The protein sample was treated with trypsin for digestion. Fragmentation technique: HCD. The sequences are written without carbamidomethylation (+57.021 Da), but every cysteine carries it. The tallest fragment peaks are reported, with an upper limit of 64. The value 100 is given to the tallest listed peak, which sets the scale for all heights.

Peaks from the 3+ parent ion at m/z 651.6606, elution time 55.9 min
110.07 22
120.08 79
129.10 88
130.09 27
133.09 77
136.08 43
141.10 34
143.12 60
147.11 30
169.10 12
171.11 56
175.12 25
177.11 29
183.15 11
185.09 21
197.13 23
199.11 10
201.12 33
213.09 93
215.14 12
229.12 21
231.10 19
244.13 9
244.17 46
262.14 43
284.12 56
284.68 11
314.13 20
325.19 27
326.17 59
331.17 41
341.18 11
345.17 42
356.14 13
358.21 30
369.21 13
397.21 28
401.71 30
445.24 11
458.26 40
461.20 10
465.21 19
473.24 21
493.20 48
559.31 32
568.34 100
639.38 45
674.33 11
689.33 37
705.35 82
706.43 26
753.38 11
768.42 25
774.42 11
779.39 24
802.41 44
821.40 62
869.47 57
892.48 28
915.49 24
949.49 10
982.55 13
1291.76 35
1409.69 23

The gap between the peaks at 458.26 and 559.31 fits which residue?
Spacing 101.05 -> threonine (T), residue mass 101.05.

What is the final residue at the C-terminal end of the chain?
Lysine (K).

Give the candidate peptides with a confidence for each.
1) APDLFPTDFKFDTPVDK, near certain, 99%

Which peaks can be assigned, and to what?
Imm-F 120.08 | y1-18 129.10 | y1-17 130.09 | a2 141.10 | y1 147.11 | b2 169.10 | y2-18 244.13 | y2 262.14 | b3 284.12 | internal PTD 314.13 | internal PDL 326.17 | a4 369.21 | b4 397.21 | y4 458.26 | internal FPTD 461.20 | internal PDLF 473.24 | y5 559.31 | y6 674.33 | b12-17^2+ 689.33 | y12^2+ 705.35 | y7 821.40 | y8 949.49 | y12 1409.69

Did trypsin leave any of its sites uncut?
1 in total, after K10.

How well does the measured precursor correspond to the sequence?
By calculation the m/z is 651.6595, which means an error of +1.7 ppm.

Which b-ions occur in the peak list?
b2, b3 and b4.